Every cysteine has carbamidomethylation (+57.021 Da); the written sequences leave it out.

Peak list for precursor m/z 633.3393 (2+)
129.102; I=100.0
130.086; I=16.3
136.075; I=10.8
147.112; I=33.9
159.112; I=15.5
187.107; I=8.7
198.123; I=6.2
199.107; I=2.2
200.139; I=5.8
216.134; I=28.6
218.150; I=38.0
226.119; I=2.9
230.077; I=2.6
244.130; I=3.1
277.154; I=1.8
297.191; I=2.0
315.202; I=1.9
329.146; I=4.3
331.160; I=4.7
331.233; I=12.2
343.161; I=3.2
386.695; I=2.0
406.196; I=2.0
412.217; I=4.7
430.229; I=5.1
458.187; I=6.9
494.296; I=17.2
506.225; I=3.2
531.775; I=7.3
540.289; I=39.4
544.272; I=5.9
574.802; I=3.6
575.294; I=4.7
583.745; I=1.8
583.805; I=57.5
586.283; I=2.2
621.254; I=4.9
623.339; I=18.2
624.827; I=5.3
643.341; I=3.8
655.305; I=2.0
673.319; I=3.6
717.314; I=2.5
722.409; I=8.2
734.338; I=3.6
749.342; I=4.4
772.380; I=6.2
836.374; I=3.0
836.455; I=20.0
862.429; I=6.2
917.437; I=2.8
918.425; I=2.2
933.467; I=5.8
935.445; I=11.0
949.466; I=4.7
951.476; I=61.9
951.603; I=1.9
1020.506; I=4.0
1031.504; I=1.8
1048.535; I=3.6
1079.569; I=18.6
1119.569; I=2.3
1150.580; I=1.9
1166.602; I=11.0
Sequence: VSKDNVEYLAK [secure]
Elemental formula: C56H92N14O19
Calculated mass: 1264.6663 Da
Error: -1.8 ppm
Explained intensity: 93%
Backbone bonds with an ion: 10 of 10
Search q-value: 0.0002
Protein: Seed maturation protein PM22 (PM22, Q9XER5)
Residues: 34-44
Protein's organism: Glycine max
Observed mass: 1264.664 Da
Order not fixed by the main ion series: none
Fragment assignments:
129.102; I=100.0 <y1-H2O>
130.086; I=16.3 <y1-NH3>
136.075; I=10.8 <Imm-Y>
147.112; I=33.9 <y1>
159.112; I=15.5 <a2>
187.107; I=8.7 <b2>
198.123; I=6.2 <SK-H2O internal>
199.107; I=2.2 <unknown>
200.139; I=5.8 <y2-H2O>
216.134; I=28.6 <SK internal>
218.150; I=38.0 <y2>
226.119; I=2.9 <unknown>
230.077; I=2.6 <DN internal>
244.130; I=3.1 <KD internal>
277.154; I=1.8 <YL internal>
297.191; I=2.0 <b3-H2O>
315.202; I=1.9 <b3>
329.146; I=4.3 <DNV internal>
331.160; I=4.7 <SKD internal>
331.233; I=12.2 <y3>
343.161; I=3.2 <NVE internal>
386.695; I=2.0 <b7^2>
406.196; I=2.0 <EYL internal>
412.217; I=4.7 <b4-H2O>
430.229; I=5.1 <b4>
458.187; I=6.9 <DNVE internal>
494.296; I=17.2 <y4>
506.225; I=3.2 <NVEY internal>
531.775; I=7.3 <y9-NH3^2>
540.289; I=39.4 <y9^2>
544.272; I=5.9 <b5>
574.802; I=3.6 <y10-H2O^2>
575.294; I=4.7 <y10-NH3^2>
583.745; I=1.8 <unknown>
583.805; I=57.5 <y10^2>
586.283; I=2.2 <unknown>
621.254; I=4.9 <unknown>
623.339; I=18.2 <y5>
624.827; I=5.3 <prec-NH3^2>
643.341; I=3.8 <b6>
655.305; I=2.0 <unknown>
673.319; I=3.6 <unknown>
717.314; I=2.5 <unknown>
722.409; I=8.2 <y6>
734.338; I=3.6 <unknown>
749.342; I=4.4 <unknown>
772.380; I=6.2 <b7>
836.374; I=3.0 <unknown>
836.455; I=20.0 <y7>
862.429; I=6.2 <unknown>
917.437; I=2.8 <b8-H2O>
918.425; I=2.2 <b8-NH3>
933.467; I=5.8 <y8-H2O>
935.445; I=11.0 <b8>
949.466; I=4.7 <unknown>
951.476; I=61.9 <y8>
951.603; I=1.9 <unknown>
1020.506; I=4.0 <unknown>
1031.504; I=1.8 <b9-NH3>
1048.535; I=3.6 <b9>
1079.569; I=18.6 <y9>
1119.569; I=2.3 <b10>
1150.580; I=1.9 <unknown>
1166.602; I=11.0 <y10>

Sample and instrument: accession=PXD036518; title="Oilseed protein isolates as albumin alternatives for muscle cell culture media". Alkaline extraction (pH 12.5), acid precipitation (pH 4.5), resolubilization at pH 7.2, 3 kDa ultrafiltration; DTT/IAA, S-trap trypsin digestion; nanoLC C18 100-min gradient, Orbitrap Exploris 480 DDA. Cleavage enzyme: trypsin. The instrument was Orbitrap Exploris 480, and the fragmentation method was HCD.